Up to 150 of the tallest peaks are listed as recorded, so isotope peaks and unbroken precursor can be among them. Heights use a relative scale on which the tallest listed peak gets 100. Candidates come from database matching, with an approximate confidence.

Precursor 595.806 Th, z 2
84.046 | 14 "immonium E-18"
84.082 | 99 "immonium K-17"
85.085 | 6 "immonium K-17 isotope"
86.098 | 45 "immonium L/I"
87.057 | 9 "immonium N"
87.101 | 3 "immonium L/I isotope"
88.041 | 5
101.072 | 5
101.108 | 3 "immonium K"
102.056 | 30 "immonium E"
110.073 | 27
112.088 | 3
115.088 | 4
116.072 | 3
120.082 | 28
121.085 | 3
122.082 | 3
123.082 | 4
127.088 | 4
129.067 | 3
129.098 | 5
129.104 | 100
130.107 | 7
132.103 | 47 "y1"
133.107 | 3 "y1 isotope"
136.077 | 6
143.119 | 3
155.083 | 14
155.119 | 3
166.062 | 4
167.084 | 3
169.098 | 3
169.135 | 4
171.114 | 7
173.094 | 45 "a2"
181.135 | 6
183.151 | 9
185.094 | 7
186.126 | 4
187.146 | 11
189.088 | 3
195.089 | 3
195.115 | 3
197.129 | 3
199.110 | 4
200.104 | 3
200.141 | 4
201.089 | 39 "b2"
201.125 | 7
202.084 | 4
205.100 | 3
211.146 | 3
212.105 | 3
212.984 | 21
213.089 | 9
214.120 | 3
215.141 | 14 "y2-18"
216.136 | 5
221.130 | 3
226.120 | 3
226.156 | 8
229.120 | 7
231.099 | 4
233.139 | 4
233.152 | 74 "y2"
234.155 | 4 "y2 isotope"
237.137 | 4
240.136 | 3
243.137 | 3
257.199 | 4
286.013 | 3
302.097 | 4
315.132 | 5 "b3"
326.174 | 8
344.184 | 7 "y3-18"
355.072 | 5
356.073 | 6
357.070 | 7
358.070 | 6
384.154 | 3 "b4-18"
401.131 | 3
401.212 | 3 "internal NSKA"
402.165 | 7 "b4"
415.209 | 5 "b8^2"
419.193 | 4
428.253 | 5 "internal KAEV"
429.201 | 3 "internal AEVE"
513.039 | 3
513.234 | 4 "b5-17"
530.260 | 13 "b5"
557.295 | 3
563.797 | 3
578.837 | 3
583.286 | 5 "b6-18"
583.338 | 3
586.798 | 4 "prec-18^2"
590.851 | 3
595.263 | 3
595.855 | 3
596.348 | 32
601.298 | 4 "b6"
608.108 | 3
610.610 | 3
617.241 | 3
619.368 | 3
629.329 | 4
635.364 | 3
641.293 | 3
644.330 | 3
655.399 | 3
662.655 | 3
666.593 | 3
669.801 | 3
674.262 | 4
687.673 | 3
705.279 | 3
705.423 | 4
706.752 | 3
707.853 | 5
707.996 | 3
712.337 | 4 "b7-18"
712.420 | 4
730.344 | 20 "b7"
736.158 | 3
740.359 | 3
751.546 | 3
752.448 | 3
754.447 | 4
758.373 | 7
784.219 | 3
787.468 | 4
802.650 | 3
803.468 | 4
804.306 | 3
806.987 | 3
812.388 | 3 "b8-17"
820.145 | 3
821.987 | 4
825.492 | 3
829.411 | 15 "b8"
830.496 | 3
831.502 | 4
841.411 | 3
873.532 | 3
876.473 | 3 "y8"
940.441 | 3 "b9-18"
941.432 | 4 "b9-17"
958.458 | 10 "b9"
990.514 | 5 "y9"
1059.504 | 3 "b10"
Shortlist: {"AENSKAEVETL": "confident"}
Formula: C49H83N13O21; Theoretical neutral mass: 1189.5826 Da; Bond coverage: 9 of 10; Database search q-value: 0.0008; From protein: Centromere protein F (CENPF, P49454); Order not shown by the fragments: A1-E2

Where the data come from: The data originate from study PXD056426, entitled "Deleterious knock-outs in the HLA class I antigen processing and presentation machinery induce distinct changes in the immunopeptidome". Sample species: Homo sapiens. Conditions of this sample: strain: HAP1; material: cultured cells; extract: HLA class I immunopeptides (W6/32 immunoprecipitation). Digestion: none; peptides measured without protease treatment. Which instrument and fragmentation? Q Exactive HF and HCD.